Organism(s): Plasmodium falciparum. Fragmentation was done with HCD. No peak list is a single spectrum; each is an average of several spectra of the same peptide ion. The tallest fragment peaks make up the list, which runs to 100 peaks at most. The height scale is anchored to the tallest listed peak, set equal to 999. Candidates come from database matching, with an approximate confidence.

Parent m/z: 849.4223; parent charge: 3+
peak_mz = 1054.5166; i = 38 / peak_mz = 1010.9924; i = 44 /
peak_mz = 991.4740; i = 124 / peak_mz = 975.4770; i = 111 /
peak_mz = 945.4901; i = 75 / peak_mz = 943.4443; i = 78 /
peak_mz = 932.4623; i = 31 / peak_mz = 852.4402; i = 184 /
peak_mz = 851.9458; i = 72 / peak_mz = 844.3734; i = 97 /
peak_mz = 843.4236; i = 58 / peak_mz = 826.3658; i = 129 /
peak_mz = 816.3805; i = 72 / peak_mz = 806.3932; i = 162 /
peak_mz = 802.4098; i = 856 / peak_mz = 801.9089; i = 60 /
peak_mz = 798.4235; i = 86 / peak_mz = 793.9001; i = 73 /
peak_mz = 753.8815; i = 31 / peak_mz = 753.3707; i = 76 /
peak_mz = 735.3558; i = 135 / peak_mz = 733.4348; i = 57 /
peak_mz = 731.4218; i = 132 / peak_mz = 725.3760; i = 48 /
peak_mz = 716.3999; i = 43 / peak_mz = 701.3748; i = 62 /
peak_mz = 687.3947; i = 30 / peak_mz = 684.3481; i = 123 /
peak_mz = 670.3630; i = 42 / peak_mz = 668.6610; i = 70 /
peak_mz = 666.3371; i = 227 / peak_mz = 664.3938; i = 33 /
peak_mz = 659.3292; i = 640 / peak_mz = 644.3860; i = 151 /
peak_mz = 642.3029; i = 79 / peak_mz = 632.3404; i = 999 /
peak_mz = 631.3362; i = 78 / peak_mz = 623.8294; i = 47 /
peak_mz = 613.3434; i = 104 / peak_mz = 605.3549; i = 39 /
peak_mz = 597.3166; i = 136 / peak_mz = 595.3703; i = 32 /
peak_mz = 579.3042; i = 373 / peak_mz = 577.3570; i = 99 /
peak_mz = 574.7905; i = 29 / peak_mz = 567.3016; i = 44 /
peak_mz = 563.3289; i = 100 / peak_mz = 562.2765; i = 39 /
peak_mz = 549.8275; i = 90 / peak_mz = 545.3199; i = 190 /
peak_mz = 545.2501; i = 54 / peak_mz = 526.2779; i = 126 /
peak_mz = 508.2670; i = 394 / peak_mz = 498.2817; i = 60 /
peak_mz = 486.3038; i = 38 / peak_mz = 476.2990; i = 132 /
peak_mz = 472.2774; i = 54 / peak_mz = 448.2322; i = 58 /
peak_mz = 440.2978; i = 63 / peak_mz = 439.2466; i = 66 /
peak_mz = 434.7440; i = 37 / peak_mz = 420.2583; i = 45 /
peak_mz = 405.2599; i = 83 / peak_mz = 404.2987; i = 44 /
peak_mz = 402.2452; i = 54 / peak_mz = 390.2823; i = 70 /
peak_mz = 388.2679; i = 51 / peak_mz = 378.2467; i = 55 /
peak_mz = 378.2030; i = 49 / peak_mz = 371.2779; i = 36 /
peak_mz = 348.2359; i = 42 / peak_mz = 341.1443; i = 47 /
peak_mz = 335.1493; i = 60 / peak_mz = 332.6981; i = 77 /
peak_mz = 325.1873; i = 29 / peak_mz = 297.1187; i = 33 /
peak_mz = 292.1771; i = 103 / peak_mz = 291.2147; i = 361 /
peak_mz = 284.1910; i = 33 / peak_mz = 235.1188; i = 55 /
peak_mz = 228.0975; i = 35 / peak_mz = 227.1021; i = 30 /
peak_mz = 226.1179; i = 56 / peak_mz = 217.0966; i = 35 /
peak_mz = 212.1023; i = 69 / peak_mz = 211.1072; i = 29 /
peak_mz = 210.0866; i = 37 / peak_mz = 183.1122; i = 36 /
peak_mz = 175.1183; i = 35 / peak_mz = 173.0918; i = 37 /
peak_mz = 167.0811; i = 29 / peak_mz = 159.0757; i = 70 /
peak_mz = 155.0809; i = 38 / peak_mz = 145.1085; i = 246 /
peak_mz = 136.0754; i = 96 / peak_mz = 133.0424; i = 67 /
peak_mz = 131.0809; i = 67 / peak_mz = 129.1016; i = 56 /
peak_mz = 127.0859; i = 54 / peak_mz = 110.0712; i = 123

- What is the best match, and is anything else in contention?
  [+144.1021]-FFSASC[+57.0215]VPGADK[+144.1021]GQFPNLC[+57.0215]R (99%)

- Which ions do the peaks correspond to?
  y9++ at 632.34, y13++ at 802.41, y5 at 659.33, b3-H2O at 508.27, b4-H2O at 579.30, intact tag at 145.11, b5-H2O at 666.34, y6 at 806.39, b4 at 597.32, b6-H2O at 826.37, b3 at 526.28, y8 at 991.47, b5 at 684.35, y16++ at 975.48, int PGADK[+144.1021] at 613.34, b1 at 292.18, b6 at 844.37, y5-NH3 at 642.30, b7 at 943.44, y13-NH3++ at 793.90, y14++ at 851.95, a6 at 816.38, int SA at 159.08, int PN at 212.10, int SA-CO at 131.08, immonium C(cam) at 133.04, b2 at 439.25, a3 at 498.28, y2 at 335.15, y3 at 448.23, prec-H2O+++ at 843.42, int PGA at 226.12, int PG-CO at 127.09, y4-NH3 at 545.25, y11++ at 725.38, int PGAD at 341.14, y9-NH3++ at 623.83, y17++ at 1010.99, int PGADK[+144.1021]G at 670.36, y4 at 562.28, int K[+144.1021]GQF at 605.35, y18++ at 1054.52, int PG at 155.08, y1 at 175.12, y12++ at 753.88, int PNL at 325.19